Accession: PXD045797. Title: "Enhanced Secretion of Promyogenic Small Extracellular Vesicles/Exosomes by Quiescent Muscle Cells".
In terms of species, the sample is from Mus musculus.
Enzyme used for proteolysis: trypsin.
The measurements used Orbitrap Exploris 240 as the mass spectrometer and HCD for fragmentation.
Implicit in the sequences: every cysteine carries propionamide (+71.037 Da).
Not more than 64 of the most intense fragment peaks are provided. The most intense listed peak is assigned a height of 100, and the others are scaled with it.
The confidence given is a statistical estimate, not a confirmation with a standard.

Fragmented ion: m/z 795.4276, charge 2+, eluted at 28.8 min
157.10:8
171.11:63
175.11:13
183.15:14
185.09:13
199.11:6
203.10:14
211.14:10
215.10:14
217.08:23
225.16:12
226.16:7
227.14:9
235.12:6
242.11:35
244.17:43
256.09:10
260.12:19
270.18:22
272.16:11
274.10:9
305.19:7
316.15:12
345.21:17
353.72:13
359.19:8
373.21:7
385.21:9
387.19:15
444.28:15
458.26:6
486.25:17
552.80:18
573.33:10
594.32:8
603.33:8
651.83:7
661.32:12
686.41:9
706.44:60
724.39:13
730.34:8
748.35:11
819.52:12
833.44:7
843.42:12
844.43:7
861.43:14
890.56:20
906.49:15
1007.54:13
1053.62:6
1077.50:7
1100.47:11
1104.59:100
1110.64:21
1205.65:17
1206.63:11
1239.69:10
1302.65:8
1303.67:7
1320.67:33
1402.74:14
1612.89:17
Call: GLVDTPTGYIESLPK
Conf.: almost certain, 99%
Competing matches: none
Calculated monoisotopic mass: 1588.8348 Da
Bond coverage: 10 of 14
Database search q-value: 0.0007
Measured neutral mass: 1588.841 Da
Termini: one end was not made by the enzyme
Stretches of unproven order: G1-L2, G8-Y9, S12-L13, P14-K15
Explained peaks:
- 171.11: b2
- 183.15: LP-CO internal
- 199.11: TP internal
- 211.14: LP internal
- 215.10: VD internal
- 217.08: DT internal
- 226.16: y2-H2O
- 227.14: y2-NH3
- 244.17: y2
- 270.18: b3
- 316.15: VDT internal
- 385.21: b4
- 444.28: y4
- 458.26: a5
- 486.25: b5
- 552.80: y10 2+
- 573.33: y5
- 594.32: y11-H2O 2+
- 603.33: y11 2+
- 651.83: y12-H2O 2+
- 661.32: PTGYIE internal
- 686.41: y6
- 906.49: y8
- 1007.54: y9
- 1104.59: y10
- 1205.65: y11
- 1302.65: y12-H2O
- 1320.67: y12